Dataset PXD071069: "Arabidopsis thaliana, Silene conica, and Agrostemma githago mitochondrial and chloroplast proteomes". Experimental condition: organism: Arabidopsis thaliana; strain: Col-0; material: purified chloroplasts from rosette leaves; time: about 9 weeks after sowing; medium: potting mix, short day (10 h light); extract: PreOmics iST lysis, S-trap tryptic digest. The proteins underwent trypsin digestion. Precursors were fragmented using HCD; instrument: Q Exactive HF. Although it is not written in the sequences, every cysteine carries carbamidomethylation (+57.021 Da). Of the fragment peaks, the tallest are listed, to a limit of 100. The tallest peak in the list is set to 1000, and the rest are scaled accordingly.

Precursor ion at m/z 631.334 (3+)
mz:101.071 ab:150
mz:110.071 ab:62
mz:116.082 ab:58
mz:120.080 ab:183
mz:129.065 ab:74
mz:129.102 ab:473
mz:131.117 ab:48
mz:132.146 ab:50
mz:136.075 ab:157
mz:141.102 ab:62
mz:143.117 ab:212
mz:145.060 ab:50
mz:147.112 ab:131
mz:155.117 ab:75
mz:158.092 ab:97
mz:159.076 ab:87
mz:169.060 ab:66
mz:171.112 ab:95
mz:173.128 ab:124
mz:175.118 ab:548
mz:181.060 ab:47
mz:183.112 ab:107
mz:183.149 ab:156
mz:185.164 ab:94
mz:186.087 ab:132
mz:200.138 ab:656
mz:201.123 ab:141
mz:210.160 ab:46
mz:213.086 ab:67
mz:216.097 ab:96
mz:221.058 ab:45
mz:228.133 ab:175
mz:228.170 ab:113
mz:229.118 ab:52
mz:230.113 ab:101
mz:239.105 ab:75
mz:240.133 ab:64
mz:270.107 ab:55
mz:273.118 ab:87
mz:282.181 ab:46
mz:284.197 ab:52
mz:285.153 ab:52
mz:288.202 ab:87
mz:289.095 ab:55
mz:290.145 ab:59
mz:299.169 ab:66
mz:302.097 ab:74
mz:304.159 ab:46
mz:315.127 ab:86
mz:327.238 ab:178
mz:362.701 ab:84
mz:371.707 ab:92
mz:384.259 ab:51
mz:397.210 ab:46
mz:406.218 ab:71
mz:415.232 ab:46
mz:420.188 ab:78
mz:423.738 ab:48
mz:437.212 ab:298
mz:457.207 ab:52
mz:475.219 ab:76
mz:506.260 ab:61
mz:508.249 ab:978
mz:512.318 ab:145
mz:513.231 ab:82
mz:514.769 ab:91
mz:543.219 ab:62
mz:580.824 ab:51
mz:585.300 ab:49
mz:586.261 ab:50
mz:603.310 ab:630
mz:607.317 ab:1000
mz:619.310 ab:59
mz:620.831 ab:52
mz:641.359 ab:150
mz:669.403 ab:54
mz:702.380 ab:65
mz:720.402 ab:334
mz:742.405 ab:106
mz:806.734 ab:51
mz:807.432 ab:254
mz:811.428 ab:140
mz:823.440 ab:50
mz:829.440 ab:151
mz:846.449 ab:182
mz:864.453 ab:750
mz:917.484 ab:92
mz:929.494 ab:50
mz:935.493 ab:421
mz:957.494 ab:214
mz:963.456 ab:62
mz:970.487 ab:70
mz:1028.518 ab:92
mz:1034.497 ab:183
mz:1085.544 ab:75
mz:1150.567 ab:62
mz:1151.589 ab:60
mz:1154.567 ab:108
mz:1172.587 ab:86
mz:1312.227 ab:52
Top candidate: KVVGQETSQAGSLVAFDR (prob. 99%)
Molecular formula: C81H134N24O28 | Monoisotopic mass: 1890.9799 Da | Share of listed intensity explained: 63% | Cleavages seen: 16 of 17
Marked peaks: imm(Q) 101.071, imm(F) 120.080, internal AG 129.065, internal VA-28 143.117, internal GS 145.060, b3-18^2+ 155.117, y1-17 158.092, internal VA 171.112, internal SL-28 173.128, y1 175.118, internal SL-18 183.112, internal GQ 186.087, internal SL 201.123, b2-18 210.160, internal SQ 216.097, b2 228.170, y2-17 273.118, internal LVA 284.197, internal VGQ 285.153, y2 290.145, y5^2+ 304.159, internal GQE 315.127, b3 327.238, b7-18^2+ 362.701, b7^2+ 371.707, b4 384.259, b8-18^2+ 406.218, y3-17 420.188, y3 437.212, b10-17^2+ 506.260, y4 508.249, b5 512.318, b10^2+ 514.769, y5 607.317, b6 641.359, y6 720.402, b7 742.405, y7 807.432, b8-18 811.428, b8 829.440, y8-18 846.449, y8 864.453, y9-18 917.484, a9 929.494, y9 935.493, b9 957.494, b11 1085.544, y11 1150.567, b12-18 1154.567, b12 1172.587